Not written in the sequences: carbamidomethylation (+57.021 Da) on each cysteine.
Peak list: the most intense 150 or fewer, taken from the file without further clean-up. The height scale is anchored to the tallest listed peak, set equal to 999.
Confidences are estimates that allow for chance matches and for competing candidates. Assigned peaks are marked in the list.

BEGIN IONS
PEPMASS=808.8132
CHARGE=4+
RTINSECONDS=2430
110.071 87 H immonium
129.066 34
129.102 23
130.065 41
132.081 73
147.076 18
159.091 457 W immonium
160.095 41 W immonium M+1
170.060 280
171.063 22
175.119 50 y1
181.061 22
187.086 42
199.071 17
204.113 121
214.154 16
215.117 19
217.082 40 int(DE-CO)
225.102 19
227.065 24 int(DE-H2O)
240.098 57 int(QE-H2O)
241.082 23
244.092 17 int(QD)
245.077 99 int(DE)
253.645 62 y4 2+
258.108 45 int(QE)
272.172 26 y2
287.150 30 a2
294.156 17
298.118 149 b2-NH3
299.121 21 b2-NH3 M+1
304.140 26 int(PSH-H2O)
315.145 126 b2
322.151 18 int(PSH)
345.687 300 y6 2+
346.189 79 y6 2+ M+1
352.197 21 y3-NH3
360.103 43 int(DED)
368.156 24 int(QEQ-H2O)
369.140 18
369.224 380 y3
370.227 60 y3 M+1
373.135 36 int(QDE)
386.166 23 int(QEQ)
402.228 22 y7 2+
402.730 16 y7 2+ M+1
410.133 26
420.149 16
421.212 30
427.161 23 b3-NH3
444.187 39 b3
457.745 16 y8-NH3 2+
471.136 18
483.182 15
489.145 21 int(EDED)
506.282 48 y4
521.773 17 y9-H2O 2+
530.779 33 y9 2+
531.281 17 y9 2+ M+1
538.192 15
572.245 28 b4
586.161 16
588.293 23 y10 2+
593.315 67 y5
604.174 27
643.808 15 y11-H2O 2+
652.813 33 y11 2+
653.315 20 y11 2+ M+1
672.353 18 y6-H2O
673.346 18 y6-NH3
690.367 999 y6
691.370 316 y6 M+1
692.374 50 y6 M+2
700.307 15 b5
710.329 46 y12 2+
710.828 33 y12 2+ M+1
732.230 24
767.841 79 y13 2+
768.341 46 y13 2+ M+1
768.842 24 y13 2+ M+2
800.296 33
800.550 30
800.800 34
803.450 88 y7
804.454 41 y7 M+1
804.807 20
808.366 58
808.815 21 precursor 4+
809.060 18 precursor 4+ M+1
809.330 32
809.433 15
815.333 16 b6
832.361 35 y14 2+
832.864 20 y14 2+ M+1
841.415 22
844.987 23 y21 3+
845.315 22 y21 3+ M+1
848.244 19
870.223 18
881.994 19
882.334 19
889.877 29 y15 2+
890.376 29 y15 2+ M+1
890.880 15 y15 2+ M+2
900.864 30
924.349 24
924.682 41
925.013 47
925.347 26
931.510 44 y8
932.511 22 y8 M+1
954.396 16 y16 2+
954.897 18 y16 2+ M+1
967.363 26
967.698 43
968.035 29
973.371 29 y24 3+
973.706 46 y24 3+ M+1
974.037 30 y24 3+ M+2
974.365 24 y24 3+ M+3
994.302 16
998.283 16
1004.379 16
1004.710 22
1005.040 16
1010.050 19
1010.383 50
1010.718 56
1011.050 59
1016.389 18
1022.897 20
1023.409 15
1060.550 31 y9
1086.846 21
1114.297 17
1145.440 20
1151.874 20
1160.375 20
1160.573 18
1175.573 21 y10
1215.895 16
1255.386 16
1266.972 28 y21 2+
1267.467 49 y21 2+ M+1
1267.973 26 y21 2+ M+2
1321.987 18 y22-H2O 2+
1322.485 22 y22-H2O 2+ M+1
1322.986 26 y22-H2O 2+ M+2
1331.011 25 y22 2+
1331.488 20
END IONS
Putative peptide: WQEQQDEDEDEDEDDEDEQIPSHPPR, carrying a sodium ion in place of a proton (+21.982 Da) at an undetermined site 90%
Source protein: Glycinin G4 (GY4, P02858)
Protein's organism: Glycine max

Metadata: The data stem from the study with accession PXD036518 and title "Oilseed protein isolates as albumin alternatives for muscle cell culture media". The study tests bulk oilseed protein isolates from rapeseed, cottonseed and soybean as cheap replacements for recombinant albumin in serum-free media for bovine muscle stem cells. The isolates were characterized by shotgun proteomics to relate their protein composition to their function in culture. Recorded for this sample: organism: Glycine max; material: soybean protein isolate; extract: alkaline extraction, acid precipitation, soluble at pH 7.2, ultrafiltration 3 kDa. The proteins underwent trypsin digestion. Fragmentation was carried out by HCD, with Orbitrap Exploris 480 as the instrument.